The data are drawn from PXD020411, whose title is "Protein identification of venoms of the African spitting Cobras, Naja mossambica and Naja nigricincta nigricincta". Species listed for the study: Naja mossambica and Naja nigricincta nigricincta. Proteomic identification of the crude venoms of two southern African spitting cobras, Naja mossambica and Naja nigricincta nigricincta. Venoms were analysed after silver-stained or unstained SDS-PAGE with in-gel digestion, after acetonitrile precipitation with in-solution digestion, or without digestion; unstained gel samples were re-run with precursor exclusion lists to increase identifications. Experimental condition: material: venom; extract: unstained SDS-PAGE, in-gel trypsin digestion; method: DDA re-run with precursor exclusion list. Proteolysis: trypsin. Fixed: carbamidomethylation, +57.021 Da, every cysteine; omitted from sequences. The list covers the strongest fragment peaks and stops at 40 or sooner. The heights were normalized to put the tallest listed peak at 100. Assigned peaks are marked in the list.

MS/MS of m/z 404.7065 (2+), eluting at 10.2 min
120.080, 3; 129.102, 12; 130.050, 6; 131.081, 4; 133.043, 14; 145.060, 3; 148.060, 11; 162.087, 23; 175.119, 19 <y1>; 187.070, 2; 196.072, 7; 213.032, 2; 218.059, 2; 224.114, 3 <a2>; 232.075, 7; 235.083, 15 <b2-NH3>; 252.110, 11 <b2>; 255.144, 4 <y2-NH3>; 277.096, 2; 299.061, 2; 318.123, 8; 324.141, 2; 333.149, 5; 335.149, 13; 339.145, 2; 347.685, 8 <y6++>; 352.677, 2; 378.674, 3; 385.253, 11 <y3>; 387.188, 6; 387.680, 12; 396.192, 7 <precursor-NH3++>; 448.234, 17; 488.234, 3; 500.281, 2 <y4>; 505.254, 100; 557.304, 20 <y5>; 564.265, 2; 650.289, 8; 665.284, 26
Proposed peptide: NHGDLPR
Conf.: high
Modifications: none
Theoretical neutral mass: 807.3987 Da
Precursor error: -0.4 ppm
Matched intensity: 24%
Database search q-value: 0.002
Observed mass: 807.398 Da